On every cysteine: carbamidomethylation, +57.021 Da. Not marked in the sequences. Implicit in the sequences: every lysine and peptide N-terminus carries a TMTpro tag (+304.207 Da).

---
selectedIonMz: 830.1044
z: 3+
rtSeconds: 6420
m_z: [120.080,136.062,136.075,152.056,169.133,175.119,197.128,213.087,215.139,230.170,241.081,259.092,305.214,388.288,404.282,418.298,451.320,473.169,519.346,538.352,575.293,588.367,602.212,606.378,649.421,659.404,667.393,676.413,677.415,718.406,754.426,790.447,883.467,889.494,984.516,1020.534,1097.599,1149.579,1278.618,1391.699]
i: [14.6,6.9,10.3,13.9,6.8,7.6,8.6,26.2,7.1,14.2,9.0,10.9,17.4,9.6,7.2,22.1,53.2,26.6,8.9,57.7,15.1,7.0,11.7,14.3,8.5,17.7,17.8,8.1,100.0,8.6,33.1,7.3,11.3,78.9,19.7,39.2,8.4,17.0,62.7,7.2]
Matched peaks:
- 451.320: y1
- 538.352: y2
- 667.393: y3
- 754.426: y4
- 883.467: y5
- 984.516: y6
- 1097.599: y7
- 418.298: b1
- 519.346: b2
- 606.378: b3
- 677.415: b4
- 889.494: b6
- 1020.534: b7
- 1149.579: b8
- 1278.618: b9
- 1391.699: b10
- 588.367: b3-H2O
- 659.404: b4-H2O
- 649.421: a4
- 197.128: int. LT-H2O
- 213.087: int. PD
- 215.139: int. LT
- 241.081: int. EE-H2O
- 259.092: int. EE
- 473.169: int. PDME
- 602.212: int. PDMEE
- 305.214: tag ion
Peptide: ITSAPDMEEILTESESK
Confidence: confident, 99%
Modified residues: only the fixed ones
Formula: C94[13C]14H180N20[15N]4O39S
Theoretical neutral mass: 2487.2911 Da
Source protein: Translin-associated protein X (Tsnax, Q9QZE7)
Taxon: Mus musculus
Residues the ladder does not order: P5-D6

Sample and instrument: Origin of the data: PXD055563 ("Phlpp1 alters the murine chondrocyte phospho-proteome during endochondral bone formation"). The sample was sourced from Mus musculus. Recorded for this sample: material: chondrocytes; extract: phosphopeptide enriched (Fe-NTA); fraction: 07. Proteolytic enzyme: trypsin. Spectra were acquired on Orbitrap Fusion Lumos.